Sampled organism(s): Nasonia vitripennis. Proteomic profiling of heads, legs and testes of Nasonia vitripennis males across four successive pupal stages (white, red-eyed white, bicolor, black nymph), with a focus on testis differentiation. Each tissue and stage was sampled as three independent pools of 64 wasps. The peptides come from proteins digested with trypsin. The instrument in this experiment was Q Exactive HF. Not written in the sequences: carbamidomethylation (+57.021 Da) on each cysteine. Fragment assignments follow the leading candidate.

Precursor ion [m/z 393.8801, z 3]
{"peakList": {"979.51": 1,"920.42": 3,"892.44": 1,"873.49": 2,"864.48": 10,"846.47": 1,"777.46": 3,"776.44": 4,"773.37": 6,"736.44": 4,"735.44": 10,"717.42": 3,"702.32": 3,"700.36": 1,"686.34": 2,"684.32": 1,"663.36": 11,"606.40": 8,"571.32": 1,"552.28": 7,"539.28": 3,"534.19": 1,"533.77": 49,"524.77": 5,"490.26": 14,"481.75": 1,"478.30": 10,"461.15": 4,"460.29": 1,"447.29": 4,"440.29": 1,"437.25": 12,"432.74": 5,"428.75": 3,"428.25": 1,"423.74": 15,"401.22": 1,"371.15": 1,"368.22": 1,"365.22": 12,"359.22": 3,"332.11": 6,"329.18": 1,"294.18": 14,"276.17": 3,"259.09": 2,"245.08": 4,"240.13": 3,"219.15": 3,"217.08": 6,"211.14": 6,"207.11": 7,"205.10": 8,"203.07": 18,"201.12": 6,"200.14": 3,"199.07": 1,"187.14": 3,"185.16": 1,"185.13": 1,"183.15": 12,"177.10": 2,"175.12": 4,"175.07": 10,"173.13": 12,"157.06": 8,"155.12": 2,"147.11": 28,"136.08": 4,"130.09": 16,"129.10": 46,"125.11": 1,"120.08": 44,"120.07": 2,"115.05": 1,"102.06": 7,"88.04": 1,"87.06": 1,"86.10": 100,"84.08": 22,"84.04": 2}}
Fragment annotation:
- E-H2O immonium, 84.04
- K-NH3 immonium, 84.08
- L/I immonium, 86.10
- D immonium, 88.04
- E immonium, 102.06
- F immonium, 120.08
- y1-H2O, 129.10
- y1-NH3, 130.09
- y1, 147.11
- a2, 173.13
- internal SD-CO, 175.07
- internal LA, 185.13
- b2, 201.12
- internal SD, 203.07
- internal DE-CO, 217.08
- internal DE, 245.08
- internal EE, 259.09
- y2-H2O, 276.17
- y2, 294.18
- internal SDE, 332.11
- y6-H2O++, 359.22
- y3, 365.22
- y6++, 368.22
- y7-H2O++, 423.74
- y7++, 432.74
- y4-H2O, 460.29
- internal SDEE, 461.15
- y4, 478.30
- y8-NH3++, 481.75
- y8++, 490.26
- y9-H2O++, 524.77
- y9++, 533.77
- y5, 606.40
- b6-H2O, 684.32
- b6, 702.32
- y6-H2O, 717.42
- y6, 735.44
- y7-H2O, 846.47
- y7, 864.48
- y8, 979.51
First choice: LSDEEKLAFK
Estimated probability: 99%
Elemental formula: C53H86N12O18 | Calculated mass: 1178.6183 Da | Share of listed intensity explained: 78% | Cleavages seen: 9 of 9 | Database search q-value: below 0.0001 | Protein match: Enolase-phosphatase E1 (A0A7M7Q3N3) | Position in protein: 238-247 | Protein's organism: Nasonia vitripennis | Order not fixed by the main ion series: none